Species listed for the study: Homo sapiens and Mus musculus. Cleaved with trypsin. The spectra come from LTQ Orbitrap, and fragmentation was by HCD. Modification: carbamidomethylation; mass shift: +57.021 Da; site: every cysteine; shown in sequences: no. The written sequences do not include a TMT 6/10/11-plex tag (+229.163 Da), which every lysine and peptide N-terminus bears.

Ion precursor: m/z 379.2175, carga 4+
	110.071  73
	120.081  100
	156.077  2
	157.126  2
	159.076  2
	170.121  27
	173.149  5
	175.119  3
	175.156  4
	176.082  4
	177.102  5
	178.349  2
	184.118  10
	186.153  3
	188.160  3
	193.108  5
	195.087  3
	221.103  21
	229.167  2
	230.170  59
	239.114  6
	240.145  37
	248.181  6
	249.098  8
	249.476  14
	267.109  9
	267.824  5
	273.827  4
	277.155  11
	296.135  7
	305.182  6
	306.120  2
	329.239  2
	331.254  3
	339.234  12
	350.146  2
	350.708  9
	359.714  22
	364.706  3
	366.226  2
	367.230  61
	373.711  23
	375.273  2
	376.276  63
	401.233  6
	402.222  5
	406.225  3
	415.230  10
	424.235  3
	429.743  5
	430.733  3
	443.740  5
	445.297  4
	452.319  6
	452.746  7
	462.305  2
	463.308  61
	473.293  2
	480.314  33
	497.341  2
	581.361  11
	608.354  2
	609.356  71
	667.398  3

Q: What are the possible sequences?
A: HLEHTGFSK [0.99]

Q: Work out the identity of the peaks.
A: immonium H (110.071); immonium F (120.081); TG internal (159.076); b1 2+ (184.118); HT-H2O internal (221.103); tag ion (230.170); HT internal (239.114); EH-H2O internal (249.098); b4 3+ (249.476); EH internal (267.109); HTG internal (296.135); b3 2+ (305.182); a1 (339.234); b4-H2O 2+ (364.706); b1 (367.230); b4 2+ (373.711); y1 (376.276); b5-H2O 2+ (415.230); b5 2+ (424.235); b6-H2O 2+ (443.740); y2-H2O (445.297); a2 (452.319); b6 2+ (452.746); b2-H2O (462.305); y2 (463.308); b2 (480.314); a3 (581.361); b3 (609.356); y4 (667.398)

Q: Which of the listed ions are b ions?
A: b1, b2, b3, b4, b5 and b6.